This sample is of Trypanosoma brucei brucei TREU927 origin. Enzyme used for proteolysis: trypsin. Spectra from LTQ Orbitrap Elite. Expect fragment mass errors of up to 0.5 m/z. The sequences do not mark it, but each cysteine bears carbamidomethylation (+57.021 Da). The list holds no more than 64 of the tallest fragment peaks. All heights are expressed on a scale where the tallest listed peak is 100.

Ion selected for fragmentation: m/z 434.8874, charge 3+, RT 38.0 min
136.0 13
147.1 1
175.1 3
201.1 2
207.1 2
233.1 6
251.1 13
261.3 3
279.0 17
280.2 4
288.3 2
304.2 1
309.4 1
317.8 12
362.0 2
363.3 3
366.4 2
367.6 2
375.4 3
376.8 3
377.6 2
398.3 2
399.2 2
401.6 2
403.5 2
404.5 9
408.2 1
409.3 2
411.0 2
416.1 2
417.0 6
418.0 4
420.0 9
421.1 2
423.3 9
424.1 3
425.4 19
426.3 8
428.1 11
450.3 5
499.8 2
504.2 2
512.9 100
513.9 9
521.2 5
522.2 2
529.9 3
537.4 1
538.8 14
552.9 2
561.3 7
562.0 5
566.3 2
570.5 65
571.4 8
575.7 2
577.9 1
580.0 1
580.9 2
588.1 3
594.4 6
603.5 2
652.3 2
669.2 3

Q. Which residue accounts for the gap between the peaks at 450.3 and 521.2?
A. The peaks are 70.9 apart, matching alanine (A) with residue mass 71.0.

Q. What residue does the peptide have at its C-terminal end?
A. K, lysine.

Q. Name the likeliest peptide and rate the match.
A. YDFQDLAFRK
Confidence in the match: 99%
Runners-up: none in contention

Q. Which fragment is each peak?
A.
136.0	imm(Y)
251.1	a2
279.0	b2
317.8	y5++
450.3	y3
512.9	y8++
521.2	y4
522.2	y4 13C
570.5	y9++
669.2	b5

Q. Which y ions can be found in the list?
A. y3, y4, y5, y8 and y9.

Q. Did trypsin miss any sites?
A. Missed after R9; count 1.

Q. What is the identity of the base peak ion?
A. The signal at m/z 512.9 corresponds to y8++, namely the last 8 residues (FQDLAFRK), charge 2+.